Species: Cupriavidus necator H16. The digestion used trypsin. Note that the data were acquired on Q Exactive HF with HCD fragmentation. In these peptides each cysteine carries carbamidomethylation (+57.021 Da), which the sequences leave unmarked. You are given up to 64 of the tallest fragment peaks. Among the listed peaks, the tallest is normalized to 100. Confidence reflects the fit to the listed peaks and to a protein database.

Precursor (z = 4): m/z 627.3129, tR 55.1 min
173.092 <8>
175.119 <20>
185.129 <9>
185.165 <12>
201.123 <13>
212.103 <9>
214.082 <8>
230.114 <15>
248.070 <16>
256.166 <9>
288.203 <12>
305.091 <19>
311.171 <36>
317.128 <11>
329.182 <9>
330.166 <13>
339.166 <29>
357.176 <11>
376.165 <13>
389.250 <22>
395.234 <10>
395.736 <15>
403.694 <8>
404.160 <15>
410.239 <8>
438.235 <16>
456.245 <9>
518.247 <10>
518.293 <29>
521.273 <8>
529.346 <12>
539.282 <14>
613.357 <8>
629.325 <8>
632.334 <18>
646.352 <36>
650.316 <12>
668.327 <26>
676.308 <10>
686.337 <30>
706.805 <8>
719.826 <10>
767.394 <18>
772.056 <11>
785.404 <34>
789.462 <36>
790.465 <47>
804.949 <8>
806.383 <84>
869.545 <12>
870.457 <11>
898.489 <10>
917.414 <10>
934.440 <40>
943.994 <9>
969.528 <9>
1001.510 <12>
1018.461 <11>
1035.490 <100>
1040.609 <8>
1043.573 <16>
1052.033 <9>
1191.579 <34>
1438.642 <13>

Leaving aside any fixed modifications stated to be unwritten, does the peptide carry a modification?
Modifications to report: none.

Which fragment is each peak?
175.119: y1 +R, 288.203: y2 +L, 389.250: y3 +T, 518.293: y4 +E, 646.352: y5 +Q, 806.383: y6 +C, 403.694: y6²⁺, 934.440: y7 +Q, 1035.490: y8 +T, 518.247: y8²⁺, 1191.579: y10 +GV, 676.308: y11²⁺ +C, 1438.642: y12 +S, 719.826: y12²⁺, 357.176: b4, 456.245: b5 +V, 686.337: b7 +TE, 785.404: b8 +V, 898.489: b9 +I, 969.528: b10 +A, 629.325: y5-NH3, 917.414: y7-NH3, 1018.461: y8-NH3, 339.166: b4-H2O, 438.235: b5-H2O, 539.282: b6-H2O, 668.327: b7-H2O, 767.394: b8-H2O, 173.092: a2, 230.114: a3, 329.182: a4, 185.129: int IA, 201.123: int VT, 248.070: int SC, 256.166: int GVV, 305.091: int SCG, 317.128: int CGV, 330.166: int VTE, 404.160: int VSCG

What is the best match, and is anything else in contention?
EAGVVTEVIAVSCGVTQCQETLR
How sure: 99%
Next best: none

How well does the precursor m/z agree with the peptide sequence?
The error is +0.9 ppm relative to the theoretical m/z of 627.3124.

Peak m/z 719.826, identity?
At m/z 719.826: y12²⁺, corresponding to the last 12 residues (SCGVTQCQETLR), charge 2+.

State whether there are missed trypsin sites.
It has none.

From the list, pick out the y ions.
y1, y2, y3, y4, y5, y6, y7, y8, y10, y11 and y12.